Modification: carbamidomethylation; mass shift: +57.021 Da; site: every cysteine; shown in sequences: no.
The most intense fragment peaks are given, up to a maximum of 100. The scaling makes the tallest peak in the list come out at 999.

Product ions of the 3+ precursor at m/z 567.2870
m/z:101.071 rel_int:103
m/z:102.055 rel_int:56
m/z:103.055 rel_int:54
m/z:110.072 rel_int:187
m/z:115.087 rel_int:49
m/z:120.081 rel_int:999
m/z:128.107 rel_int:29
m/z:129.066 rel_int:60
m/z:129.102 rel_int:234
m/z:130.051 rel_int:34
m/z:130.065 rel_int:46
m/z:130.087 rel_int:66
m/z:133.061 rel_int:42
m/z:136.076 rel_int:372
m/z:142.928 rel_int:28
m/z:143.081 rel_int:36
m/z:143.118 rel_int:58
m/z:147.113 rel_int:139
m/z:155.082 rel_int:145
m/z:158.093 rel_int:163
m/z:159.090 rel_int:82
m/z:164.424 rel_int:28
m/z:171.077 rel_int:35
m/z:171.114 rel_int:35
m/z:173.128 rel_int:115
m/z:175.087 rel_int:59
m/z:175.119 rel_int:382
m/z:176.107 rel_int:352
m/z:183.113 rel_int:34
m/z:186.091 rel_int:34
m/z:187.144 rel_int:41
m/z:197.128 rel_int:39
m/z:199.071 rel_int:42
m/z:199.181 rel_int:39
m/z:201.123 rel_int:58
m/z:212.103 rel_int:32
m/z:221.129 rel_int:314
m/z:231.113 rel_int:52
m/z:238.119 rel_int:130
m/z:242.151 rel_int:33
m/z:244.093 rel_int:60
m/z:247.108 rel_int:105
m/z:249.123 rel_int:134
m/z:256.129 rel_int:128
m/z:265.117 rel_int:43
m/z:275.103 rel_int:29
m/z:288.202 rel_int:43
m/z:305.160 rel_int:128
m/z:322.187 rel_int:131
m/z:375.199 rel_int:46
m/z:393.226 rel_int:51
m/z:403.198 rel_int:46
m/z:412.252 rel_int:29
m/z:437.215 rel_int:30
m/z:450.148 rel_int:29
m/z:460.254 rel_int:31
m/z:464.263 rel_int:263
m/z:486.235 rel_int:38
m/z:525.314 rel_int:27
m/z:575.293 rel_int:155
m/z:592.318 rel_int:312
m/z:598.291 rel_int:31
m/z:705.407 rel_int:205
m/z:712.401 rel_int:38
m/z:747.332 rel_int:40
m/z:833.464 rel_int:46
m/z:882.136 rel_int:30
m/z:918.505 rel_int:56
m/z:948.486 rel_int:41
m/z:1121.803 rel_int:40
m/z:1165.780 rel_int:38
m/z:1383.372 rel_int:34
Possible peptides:
1. FTPGTFTN[+0.9840]QIQAAFR (0.95)
Chemical formula: C78H114N20O23
Calculated mass: 1698.8366 Da
Precursor mass error: +1.5 ppm
Explained intensity: 57%
From protein: Small ribosomal subunit protein uS2 (RPSA, P08865)
Observed mass: 1698.839 Da
Residues whose order the peaks leave open: F1-T2, P3-G4, T5-T7
Peak labels: 101.07: imm. Q, 115.09: internal-AA-CO, 120.08: imm. F, 143.08: internal-AA, 155.08: internal-PG, 158.09: y1-NH3, 175.12: y1, 221.13: a2, 231.11: b2-H2O, 238.12: internal-TPG-H2O, 242.15: internal-QI, 244.09: internal-N[+0.9840]Q, 249.12: b2, 256.13: internal-TPG, 305.16: y2-NH3, 322.19: y2, 375.20: a4, 393.23: y3, 403.20: b4, 464.26: y4, 486.24: b5-H2O, 575.29: y5-NH3, 592.32: y5, 705.41: y6, 833.46: y7, 948.49: y8

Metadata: Source species: Homo sapiens. The sample was digested using trypsin. The peptide ions were fragmented by HCD.